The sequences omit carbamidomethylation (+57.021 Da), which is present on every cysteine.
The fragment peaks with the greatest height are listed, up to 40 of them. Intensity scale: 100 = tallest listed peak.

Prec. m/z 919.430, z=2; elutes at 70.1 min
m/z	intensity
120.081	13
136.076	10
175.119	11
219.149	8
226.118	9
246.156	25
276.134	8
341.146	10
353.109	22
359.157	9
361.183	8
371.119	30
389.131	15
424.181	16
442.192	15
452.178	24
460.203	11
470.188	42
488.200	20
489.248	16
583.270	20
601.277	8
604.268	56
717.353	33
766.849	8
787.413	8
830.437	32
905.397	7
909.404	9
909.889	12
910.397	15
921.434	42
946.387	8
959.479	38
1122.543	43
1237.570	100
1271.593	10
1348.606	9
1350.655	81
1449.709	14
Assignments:
ion	m/z
imm. Y	136.076
y1	175.119
y2	246.156
internal DGSV	359.157
y3	361.183
b4-18	371.119
b4	389.131
a5	460.203
b5-18	470.188
b5	488.200
b6-18	583.270
b6	601.277
y5	604.268
y6	717.353
y7	830.437
y8	959.479
y9	1122.543
y10	1237.570
y11	1350.655
y12	1449.709
Proposed peptide: EDGSVIDYELIDQDAR, confident
PTMs: none | Elemental formula: C77H120N20O32 | Intensity explained: 69% | Bonds covered: 11 of 15 | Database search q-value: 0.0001 | Source protein: Annexin A2 (ANXA2, P07355) | Location: 181-196 | Protein's organism: Homo sapiens | Neutral mass: 1836.845 Da | Residues whose order the peaks leave open: E1-S4, D12-Q13

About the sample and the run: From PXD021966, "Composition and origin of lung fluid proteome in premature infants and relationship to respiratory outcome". This one is from Homo sapiens. Conditions of this sample: material: tracheal aspirate; clinical group: intubated premature infant with lung injury. Digestion was done with trypsin. Instrument: Q Exactive (fragmentation by HCD).